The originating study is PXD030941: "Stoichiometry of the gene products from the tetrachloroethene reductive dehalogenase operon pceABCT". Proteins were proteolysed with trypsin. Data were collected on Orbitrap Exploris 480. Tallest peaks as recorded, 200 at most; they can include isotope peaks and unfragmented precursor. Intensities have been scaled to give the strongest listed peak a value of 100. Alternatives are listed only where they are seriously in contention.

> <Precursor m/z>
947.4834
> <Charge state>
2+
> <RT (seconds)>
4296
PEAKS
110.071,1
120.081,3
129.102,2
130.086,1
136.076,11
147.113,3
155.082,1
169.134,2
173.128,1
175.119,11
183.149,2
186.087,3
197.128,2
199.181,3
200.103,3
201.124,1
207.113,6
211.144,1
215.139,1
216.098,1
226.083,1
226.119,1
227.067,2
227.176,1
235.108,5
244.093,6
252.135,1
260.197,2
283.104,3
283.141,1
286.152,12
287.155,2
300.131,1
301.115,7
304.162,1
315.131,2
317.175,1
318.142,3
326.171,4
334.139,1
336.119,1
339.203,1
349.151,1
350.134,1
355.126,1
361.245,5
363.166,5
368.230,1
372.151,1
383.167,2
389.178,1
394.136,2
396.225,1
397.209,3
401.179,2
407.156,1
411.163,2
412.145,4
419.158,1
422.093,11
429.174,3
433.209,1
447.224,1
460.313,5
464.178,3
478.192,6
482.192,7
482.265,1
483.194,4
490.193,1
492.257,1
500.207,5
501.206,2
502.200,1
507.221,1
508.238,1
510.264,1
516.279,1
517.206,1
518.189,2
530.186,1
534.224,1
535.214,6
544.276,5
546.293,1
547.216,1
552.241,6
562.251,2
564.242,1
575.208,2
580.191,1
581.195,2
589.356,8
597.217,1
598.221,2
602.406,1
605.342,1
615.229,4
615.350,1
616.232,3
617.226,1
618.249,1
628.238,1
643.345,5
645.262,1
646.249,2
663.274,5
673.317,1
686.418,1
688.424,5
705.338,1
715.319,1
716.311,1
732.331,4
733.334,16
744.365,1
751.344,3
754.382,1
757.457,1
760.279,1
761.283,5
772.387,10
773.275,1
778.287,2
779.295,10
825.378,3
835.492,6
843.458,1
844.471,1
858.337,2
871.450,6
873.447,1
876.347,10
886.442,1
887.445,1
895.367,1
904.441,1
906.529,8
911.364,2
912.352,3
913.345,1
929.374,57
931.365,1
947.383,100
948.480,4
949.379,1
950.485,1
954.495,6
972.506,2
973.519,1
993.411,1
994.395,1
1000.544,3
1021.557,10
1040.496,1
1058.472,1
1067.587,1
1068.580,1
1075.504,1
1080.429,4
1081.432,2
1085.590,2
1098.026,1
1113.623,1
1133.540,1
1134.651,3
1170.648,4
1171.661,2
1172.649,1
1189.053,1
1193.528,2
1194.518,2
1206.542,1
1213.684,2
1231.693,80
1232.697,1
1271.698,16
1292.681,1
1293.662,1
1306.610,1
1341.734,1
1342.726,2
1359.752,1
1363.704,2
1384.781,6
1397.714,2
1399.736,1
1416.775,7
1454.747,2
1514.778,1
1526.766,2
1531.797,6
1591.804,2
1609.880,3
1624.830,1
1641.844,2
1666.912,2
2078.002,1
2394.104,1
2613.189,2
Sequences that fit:
1. YAQDGQPLDAFVEVTLK (very high)
Modifications: none
Theoretical neutral mass: 1892.9520 Da
Cleavages seen: 15 of 16
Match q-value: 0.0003
Measured neutral mass: 1892.952 Da
Matched peaks: imm F 120.08, y1-H2O 129.10, y1-NH3 130.09, imm Y 136.08, y1 147.11, a2 207.11, b2 235.11, y2 260.20, internal GQP 283.14, internal QDG 301.12, internal AQD 315.13, internal PLD 326.17, internal DAF 334.14, internal QPL 339.20, y3 361.25, b3 363.17, internal AQDG 372.15, internal GQPL 396.23, internal PLDA 397.21, internal QDGQ 429.17, internal DAFV 433.21, internal LDAF 447.22, y4 460.31, b4 478.19, a5 507.22, b5-H2O 517.21, b5-NH3 518.19, b5 535.21, internal PLDAF 544.28, y5 589.36, internal PLDAFV 643.35, b6-H2O 645.26, b6-NH3 646.25, b6 663.27, y6 688.42, y7 835.49, y8 906.53, y9 1021.56, y10 1134.65, b11 1206.54, y11-H2O 1213.68, y11 1231.69, y11 isotope 1232.70, y12-H2O 1341.73, y12-NH3 1342.73, y12 1359.75, y13-NH3 1399.74, y13 1416.78, y14-NH3 1514.78, y14 1531.80, y15-H2O 1641.84